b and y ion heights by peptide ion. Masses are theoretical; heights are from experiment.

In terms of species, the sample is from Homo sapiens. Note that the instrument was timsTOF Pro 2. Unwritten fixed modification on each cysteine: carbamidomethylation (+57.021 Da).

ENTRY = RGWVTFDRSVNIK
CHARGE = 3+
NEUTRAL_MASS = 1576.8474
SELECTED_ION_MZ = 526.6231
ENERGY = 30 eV
Mass  Relative intensity  annotation
659.836  100  b11(2+)
509.764  46  b8(2+)
716.378  35  b12(2+)
589.830  32  y10(2+)
862.421  31  b7
602.815  27  b10(2+)
553.281  25  b9(2+)
416.238  24  y7(2+)
260.197  22  y2
358.724  21  y6(2+)
711.380  20  y12(2+)
473.308  18  y4
560.340  17  y5
831.468  16  y7
499.278  14  b4
747.394  14  b6
600.325  12  b5
978.537  10  y8
1079.584  7  y9
540.296  2  y9(2+)

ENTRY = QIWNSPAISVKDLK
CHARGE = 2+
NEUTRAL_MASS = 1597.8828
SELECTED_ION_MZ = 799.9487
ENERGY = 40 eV
Mass  Relative intensity  annotation
503.319  100  y4
1357.747  94  y12
689.419  91  y6
797.394  72  b7
1171.668  72  y11
802.503  66  y7
1057.625  60  y10
629.304  59  b5
970.593  59  y9
1096.579  21  b10

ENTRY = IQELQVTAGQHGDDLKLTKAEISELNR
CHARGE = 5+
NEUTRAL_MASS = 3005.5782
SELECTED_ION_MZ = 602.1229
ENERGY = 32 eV
Mass  Relative intensity  annotation
612.335  100  b5
860.447  91  y7
931.484  73  y8
371.193  73  b3
631.828  70  b12(2+)
731.405  64  y6
940.510  44  b9

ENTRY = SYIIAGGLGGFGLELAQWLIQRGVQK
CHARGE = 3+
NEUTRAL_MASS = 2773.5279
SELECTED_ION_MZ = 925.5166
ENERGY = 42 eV
Mass  Relative intensity  annotation
358.214  100  y6(2+)
251.103  92  b2
364.187  91  b3
1085.610  87  y20(2+)
477.271  80  b4
1255.727  78  y10
870.002  67  y15(2+)
1114.121  61  y21(2+)
548.308  49  b5
1000.557  38  y18(2+)

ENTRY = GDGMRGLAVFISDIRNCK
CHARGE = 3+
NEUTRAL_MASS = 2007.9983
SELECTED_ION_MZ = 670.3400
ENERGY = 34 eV
Mass  Relative intensity  annotation
758.361  100  b8
1004.498  67  b10
503.261  59  y8(2+)
857.430  49  b9
690.372  42  y5
403.203  42  y6(2+)
892.431  42  y7
851.938  40  b16(2+)
345.689  39  y5(2+)
502.753  36  b10(2+)
576.795  35  y9(2+)
559.295  35  b11(2+)
794.917  33  b15(2+)
661.848  31  y11(2+)
344.166  28  b7(2+)
746.901  28  y13(2+)
379.684  27  b8(2+)
429.219  27  b9(2+)
626.329  26  y10(2+)
446.719  25  y7(2+)
931.954  25  b17(2+)
687.324  23  b7
918.982  23  y16(2+)
890.471  20  y15(2+)
421.186  19  y3
805.398  19  y6
1152.583  19  y9
1319.641  18  b13
1117.582  17  b11
577.287  17  y4
1204.614  14  b12
574.240  14  b6
1005.515  14  y8
1251.651  12  y10
976.496  9  y17(2+)

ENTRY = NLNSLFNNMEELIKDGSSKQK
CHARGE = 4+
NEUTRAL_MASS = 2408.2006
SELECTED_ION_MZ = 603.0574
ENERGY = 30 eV
Mass  Relative intensity  annotation
803.405  100  b7
616.846  80  y11(2+)
495.783  66  y9(2+)
429.209  60  b4
275.171  50  y2
1232.684  39  y11
1103.642  38  y10
860.930  32  y15(2+)
877.474  28  y8
681.367  16  y12(2+)

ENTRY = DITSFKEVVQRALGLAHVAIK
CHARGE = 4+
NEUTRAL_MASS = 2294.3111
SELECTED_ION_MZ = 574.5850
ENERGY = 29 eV
Mass  Relative intensity  annotation
829.467  100  b15(2+)
638.896  90  y12(2+)
866.533  89  y16(2+)
638.398  73  y6
688.430  71  y13(2+)
331.234  70  y3
574.867  64  y11(2+)
692.361  64  b6
802.486  64  y15(2+)
864.986  55  b16(2+)
808.504  45  y8
920.472  41  b8
330.166  41  b3

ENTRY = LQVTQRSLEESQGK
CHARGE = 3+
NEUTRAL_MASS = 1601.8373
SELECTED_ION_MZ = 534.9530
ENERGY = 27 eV
Mass  Relative intensity  annotation
681.355  100  y12(2+)
745.384  68  y13(2+)
631.820  64  y11(2+)
242.150  53  b2
341.218  29  b3
677.310  23  y6
548.267  14  y5

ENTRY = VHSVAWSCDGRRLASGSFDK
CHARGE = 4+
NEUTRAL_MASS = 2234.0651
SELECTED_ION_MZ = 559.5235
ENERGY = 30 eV
Mass  Relative intensity  annotation
237.135  100  b2
906.926  96  y16(2+)
597.323  92  y11(2+)
324.167  87  b3
494.272  78  b5
871.407  70  y15(2+)
711.331  58  y7
778.368  54  y14(2+)
262.140  50  y2
423.235  48  b4
870.423  45  b16(2+)
1042.441  45  b9
409.208  44  y3
490.762  44  y9(2+)
680.352  44  b6
734.852  42  y13(2+)
654.836  40  y12(2+)
767.383  36  b7
999.976  36  y18(2+)
927.414  36  b8
824.415  34  y8
762.878  33  b13(2+)
496.240  32  y4
956.460  19  y17(2+)
913.939  12  b17(2+)
553.262  11  y5

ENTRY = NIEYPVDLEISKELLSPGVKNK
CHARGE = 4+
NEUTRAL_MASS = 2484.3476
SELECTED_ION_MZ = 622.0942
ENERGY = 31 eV
Mass  Relative intensity  annotation
765.888  100  b13(2+)
729.425  95  y7
983.565  94  y18(2+)
650.385  81  y12(2+)
827.991  77  y15(2+)
706.927  75  y13(2+)
617.293  66  b5
321.700  64  y6(2+)
478.300  64  y9(2+)
357.177  58  b3
935.038  58  y17(2+)
885.504  55  y16(2+)
771.448  54  y14(2+)
365.216  47  y7(2+)
642.393  42  y6
701.367  40  b12(2+)
1299.763  40  y12
842.509  37  y8
488.319  35  y4
831.388  31  b7
1129.618  30  y20(2+)
545.341  28  y5
389.251  13  y3
1412.847  13  y13

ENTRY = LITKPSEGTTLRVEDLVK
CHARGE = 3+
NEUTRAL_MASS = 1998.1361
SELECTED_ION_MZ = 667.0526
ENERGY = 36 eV
Mass  Relative intensity  annotation
772.420  100  y14(2+)
886.991  37  y16(2+)
328.223  29  b3
836.467  26  y15(2+)
723.894  23  y13(2+)
227.175  21  b2
769.445  19  b7
927.515  19  b9
820.946  19  b15(2+)
763.433  17  b14(2+)
359.265  17  y3
553.371  16  b5
474.292  16  y4
877.488  15  b16(2+)
1230.705  13  y11
927.023  13  b17(2+)
826.467  12  b8
1359.748  9  y12
1446.780  7  y13
1543.833  7  y14
702.403  6  y6
943.533  4  y17(2+)

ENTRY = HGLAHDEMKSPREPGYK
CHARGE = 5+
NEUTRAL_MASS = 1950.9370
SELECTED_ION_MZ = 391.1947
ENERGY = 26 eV
Mass  Relative intensity  annotation
423.727  100  y7(2+)
316.151  94  b6(2+)
308.172  80  b3
258.638  79  b5(2+)
380.672  70  b7(2+)
310.176  66  y2
367.198  54  y3
553.756  51  b10(2+)
464.250  49  y4
516.268  49  b5
593.293  49  y5
379.209  43  b4
846.447  35  y7
933.479  32  y8
787.375  29  y13(2+)
749.394  24  y6
467.243  18  y8(2+)

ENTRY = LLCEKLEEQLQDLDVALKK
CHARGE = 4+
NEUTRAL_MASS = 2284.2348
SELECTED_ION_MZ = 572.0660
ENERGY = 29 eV
Mass  Relative intensity  annotation
750.374  100  b12(2+)
459.329  76  y4
864.430  74  b14(2+)
388.292  70  y3
673.424  64  y6
786.508  64  y7
886.470  61  b7
757.428  55  b6
901.535  55  y8
1029.594  20  y9